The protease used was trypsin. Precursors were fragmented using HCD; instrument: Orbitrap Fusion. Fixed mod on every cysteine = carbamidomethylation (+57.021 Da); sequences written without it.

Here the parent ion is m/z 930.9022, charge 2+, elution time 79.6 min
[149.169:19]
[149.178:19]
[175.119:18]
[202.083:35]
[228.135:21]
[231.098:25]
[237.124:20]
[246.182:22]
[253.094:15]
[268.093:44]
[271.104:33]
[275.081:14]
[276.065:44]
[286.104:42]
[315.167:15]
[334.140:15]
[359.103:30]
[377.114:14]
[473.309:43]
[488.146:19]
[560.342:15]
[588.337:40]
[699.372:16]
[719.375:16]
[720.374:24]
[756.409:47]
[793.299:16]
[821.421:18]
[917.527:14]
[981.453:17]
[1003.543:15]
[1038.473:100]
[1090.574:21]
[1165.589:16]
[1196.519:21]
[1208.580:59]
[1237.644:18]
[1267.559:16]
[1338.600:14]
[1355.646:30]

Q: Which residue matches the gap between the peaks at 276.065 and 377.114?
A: Here the gap is 101.049, a match for threonine (T) with its residue mass of 101.048.

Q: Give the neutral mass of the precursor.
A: Using (m/z − 1.00728) × 2, the mass is 1859.790 Da.

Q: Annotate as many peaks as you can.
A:
- 246.182: y2
- 473.309: y4
- 560.342: y5
- 720.374: y6
- 821.421: y7
- 981.453: y8
- 1038.473: y9
- 1208.580: y11
- 1355.646: y12
- 276.065: b2
- 377.114: b3
- 359.103: b3-H2O
- 488.146: b4-H2O
- 202.083: SN internal
- 228.135: NL internal
- 231.098: TE internal
- 315.167: SNL internal
- 334.140: EFG internal

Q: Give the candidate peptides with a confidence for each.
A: N[+0.9840]CTEFGIGCTCSNLVK
Confidence in the match: 99%

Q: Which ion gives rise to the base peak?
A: The m/z 1038.473 peak is y9, meaning the last 9 residues (GCTCSNLVK), charge 1+.